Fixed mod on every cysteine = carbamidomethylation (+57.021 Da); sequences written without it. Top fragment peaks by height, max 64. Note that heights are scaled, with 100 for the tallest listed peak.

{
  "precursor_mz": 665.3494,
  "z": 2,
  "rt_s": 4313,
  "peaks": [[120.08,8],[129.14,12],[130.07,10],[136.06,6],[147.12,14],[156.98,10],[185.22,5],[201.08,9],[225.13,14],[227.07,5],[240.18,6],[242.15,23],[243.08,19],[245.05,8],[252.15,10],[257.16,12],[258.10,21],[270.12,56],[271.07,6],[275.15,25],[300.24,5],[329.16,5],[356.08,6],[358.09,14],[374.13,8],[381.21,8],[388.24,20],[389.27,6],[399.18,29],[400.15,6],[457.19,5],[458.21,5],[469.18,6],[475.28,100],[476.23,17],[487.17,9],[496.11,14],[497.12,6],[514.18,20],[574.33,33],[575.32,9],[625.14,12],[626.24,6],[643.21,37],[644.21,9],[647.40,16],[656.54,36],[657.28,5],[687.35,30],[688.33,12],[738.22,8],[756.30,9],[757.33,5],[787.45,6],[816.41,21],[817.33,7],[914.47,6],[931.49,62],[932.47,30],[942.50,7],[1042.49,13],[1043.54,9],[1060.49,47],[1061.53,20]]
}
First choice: (+27.99)-QLEDELVSLQK (high)
Calculated mass: 1328.6824 Da | Bonds covered: 10 of 10 | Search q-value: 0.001 | Protein's organism: Homo sapiens | Precursor neutral mass: 1328.684 Da
Ion assignments: y1-H2O or a1 (129.14), y1 (147.12), b1 (156.98), a2 (242.15), b2-H2O (252.15), y2-H2O (257.16), y2-NH3 (258.10), b2 (270.12), y2 (275.15), b3-H2O (381.21), y3 (388.24), y3 13C (389.27), b3 (399.18), b3 13C (400.15), y4-NH3 (458.21), y4 (475.28), y4 13C (476.23), b4-H2O (496.11), b4 (514.18), y5 (574.33), y5 13C (575.32), b5-H2O (625.14), b5 (643.21), b5 13C (644.21), p-H2O++ (656.54), y6 (687.35), y6 13C (688.33), b6-H2O (738.22), b6 (756.30), b6 13C (757.33), y7 (816.41), y7 13C (817.33), y8 (931.49), y8 13C (932.47), b8 (942.50), y9-H2O (1042.49), y9 (1060.49), y9 13C (1061.53)

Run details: In terms of species, the sample is from Homo sapiens. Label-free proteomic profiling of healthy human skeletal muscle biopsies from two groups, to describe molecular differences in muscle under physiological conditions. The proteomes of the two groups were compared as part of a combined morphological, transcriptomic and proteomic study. Protease used: trypsin. Instrument and fragmentation method: Orbitrap Fusion Lumos, HCD. Fragments were measured at unit resolution, so match them within 0.5 m/z.